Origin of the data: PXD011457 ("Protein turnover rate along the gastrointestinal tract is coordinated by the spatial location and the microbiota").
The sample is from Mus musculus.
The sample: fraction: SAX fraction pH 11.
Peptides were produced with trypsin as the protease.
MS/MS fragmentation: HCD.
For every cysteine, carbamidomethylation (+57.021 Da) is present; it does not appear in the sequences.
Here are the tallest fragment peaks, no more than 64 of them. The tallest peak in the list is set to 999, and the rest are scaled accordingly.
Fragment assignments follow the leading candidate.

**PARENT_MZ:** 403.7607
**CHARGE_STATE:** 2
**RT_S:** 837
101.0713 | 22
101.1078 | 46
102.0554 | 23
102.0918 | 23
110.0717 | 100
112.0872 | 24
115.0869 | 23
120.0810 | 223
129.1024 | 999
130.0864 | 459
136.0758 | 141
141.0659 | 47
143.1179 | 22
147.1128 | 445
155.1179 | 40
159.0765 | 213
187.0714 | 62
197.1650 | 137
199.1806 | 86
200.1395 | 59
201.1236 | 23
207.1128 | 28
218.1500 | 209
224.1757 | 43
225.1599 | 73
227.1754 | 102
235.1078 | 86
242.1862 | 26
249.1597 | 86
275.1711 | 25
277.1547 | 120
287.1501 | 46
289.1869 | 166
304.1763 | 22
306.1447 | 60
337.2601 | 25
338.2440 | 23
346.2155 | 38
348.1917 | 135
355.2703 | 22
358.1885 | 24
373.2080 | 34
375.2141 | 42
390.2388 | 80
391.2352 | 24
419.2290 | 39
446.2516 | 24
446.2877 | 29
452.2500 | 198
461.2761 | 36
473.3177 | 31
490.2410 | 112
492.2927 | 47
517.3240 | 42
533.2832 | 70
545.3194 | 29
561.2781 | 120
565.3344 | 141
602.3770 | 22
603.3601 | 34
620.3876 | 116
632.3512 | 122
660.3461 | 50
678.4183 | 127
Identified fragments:
mz,ion
147.1128,y1
218.1500,y2
289.1869,y3
452.2500,y4
565.3344,y5
678.4183,y6
242.1862,b2
355.2703,b3
129.1024,y1-H2O
130.0864,y1-NH3
200.1395,y2-H2O
201.1236,y2-NH3
224.1757,b2-H2O
225.1599,b2-NH3
337.2601,b3-H2O
338.2440,b3-NH3
101.1078,a1
306.1447,internal YAA
348.1917,internal IYA
390.2388,internal LIY
419.2290,internal IYAA
461.2761,internal LIYA
136.0758,immonium Y
Best candidate: KLIYAAK, 99%
Elemental formula: C39H67N9O9
Monoisotopic mass: 805.5062 Da
Intensity explained: 58%
Protein: Melanoma inhibitory activity protein 2 (Mia2, Q91ZV0)
Protein positions: 910-916
Organism: Mus musculus
Measured neutral mass: 805.507 Da
Residues the ladder does not order: none
Likely co-fragmented peptide: DAFRAVK/2 at m/z 403.73, with b2 187.0714, y4 473.3177, b4 490.2410, b5 561.2781, y5 620.3876, b6 660.3461